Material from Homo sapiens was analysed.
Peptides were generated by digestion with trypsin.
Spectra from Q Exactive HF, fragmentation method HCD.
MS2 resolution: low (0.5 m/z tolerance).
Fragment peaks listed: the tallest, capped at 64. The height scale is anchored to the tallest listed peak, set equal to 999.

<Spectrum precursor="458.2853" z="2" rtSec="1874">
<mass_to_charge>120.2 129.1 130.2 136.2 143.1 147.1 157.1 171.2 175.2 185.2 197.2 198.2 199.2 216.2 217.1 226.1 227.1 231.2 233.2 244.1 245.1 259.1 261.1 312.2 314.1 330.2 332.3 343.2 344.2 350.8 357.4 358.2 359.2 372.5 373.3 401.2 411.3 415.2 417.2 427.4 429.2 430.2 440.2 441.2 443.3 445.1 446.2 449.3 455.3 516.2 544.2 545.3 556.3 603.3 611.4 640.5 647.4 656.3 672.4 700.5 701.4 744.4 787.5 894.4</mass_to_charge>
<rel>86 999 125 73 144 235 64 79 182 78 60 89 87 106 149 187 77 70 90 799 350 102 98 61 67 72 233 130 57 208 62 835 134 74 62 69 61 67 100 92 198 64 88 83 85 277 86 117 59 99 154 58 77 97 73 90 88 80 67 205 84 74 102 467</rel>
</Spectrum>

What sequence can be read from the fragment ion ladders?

A precursor at m/z 458.2853 with charge 2+ means a neutral mass of 914.556 Da.

We read the y series from the C-terminus, starting from water plus a proton (19.018):
y1 147.1: +128.1 = K/Q
y2 244.1: +97.0 = P
y3 343.2: +99.1 = V
y5 603.3: +260.1 = possibly E + M, or F + L/I, or L/I + M(+15.99), or P + Y
y6 700.5: +97.2 = P
y7 787.5: +87.0 = S
What is left from the last y ion to MH+: 128.1 = K/Q

Reading the b ions from the N-terminus, with a proton (1.007) as the start:
b2 216.2: +215.2 = possibly K/Q + S, or N + T
b 672.4: +456.2 = a gap that this step does not resolve
Subtracting water and the last b ion from MH+: 225.2 = possibly K/Q + P

These steps get as far as (K/Q)SP[260.1]VP(K/Q), leaving the gaps open.

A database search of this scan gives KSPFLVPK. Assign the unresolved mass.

FL weighs 260.152, for the gap of 260.1.
Calculated mass 914.559 Da; observed 914.556 Da.

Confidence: 0.99
Ion assignments:
| m/z | ion |
|---|---|
| 129.1 | y1-H2O |
| 244.1 | y2 |
| 147.1 | y1 |
| 350.8 | y6++ |
| 700.5 | y6 |
| 226.1 | y2-H2O |
| 343.2 | y3 |
| 449.3 | prec-H2O++ |
| 216.2 | b2 |
| 787.5 | y7 |
| 603.3 | y5 |
| 198.2 | b2-H2O |
| 120.2 | immonium F |
| 443.3 | b4-NH3 |
| 701.4 | y6 isotope |
| 556.3 | b5-NH3 |
| 672.4 | b6 |